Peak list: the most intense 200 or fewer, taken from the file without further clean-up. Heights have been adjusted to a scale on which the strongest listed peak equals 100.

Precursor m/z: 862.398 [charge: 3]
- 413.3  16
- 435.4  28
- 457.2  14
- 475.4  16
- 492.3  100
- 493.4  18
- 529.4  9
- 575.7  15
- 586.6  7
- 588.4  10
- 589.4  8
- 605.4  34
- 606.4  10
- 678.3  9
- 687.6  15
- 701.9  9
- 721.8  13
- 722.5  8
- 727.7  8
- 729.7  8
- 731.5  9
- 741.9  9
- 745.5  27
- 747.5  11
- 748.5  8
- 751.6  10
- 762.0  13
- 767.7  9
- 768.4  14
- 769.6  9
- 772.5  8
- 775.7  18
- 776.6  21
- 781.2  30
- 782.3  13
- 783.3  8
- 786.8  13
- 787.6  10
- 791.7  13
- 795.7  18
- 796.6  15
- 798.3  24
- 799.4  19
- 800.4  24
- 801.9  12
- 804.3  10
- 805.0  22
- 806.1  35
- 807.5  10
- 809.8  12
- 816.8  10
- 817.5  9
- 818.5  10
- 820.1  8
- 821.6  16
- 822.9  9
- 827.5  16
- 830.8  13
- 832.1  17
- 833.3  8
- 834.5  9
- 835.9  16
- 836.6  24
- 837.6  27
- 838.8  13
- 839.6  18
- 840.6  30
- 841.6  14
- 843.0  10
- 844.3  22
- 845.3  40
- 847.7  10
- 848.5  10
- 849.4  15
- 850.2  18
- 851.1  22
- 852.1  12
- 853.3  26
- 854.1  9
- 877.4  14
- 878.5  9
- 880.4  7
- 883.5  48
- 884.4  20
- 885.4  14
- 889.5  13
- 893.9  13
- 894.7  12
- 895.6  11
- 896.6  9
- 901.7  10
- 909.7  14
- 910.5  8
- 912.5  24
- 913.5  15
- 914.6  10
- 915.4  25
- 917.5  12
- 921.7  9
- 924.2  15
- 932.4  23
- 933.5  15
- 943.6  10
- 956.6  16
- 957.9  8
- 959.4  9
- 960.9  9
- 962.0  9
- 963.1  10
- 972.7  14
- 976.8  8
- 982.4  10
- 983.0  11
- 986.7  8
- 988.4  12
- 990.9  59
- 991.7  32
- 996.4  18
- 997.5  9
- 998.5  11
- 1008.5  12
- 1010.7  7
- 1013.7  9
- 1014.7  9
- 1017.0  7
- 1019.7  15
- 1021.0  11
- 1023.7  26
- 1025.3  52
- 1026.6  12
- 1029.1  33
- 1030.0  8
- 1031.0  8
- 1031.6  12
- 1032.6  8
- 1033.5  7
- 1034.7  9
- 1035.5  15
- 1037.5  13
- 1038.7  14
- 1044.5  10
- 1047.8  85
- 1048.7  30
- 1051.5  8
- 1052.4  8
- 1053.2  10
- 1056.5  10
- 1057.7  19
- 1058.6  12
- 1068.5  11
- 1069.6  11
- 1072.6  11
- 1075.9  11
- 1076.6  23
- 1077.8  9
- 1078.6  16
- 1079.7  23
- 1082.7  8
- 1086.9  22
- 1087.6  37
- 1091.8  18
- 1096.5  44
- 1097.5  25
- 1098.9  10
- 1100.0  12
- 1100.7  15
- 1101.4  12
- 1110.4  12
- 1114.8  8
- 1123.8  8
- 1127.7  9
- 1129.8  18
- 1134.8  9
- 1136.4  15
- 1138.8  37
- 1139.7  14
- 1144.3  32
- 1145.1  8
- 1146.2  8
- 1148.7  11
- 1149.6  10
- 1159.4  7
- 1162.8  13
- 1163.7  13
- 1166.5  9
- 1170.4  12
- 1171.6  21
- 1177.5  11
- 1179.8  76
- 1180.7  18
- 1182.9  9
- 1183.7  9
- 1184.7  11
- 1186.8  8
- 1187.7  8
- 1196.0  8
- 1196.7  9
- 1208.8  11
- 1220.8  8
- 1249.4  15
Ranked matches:
1. NIANPTGMLLASC(cam)DMLDYIGC(pam)NK, probability 0.70
Measured neutral mass: 2584.172 Da
Interpreted peaks: 413.3 is b4, 492.3 is y4, 493.4 is y4 M+1, 605.4 is y5, 606.4 is y5 M+1, 745.5 is y12++, 768.4 is y6, 769.6 is y6 M+1, 837.6 is y14++, 883.5 is y7, 884.4 is y7 M+1, 912.5 is b9, 913.5 is b9 M+1, 990.9 is b18++, 996.4 is y8, 997.5 is y8 M+1, 1047.8 is b19++, 1096.5 is b11, 1097.5 is b11 M+1, 1127.7 is y9, 1144.3 is y20++, 1179.8 is y21++, 1183.7 is b12

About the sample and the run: Species: Magallana gigas. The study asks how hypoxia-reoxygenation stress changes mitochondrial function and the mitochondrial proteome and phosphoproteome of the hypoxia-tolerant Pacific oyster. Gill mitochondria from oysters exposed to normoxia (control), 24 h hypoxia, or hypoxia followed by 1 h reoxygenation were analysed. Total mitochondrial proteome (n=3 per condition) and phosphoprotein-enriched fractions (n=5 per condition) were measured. Peptides were generated by digestion with trypsin. Fragmentation | CID. Fragment masses are of low resolution, good to about 0.5 m/z.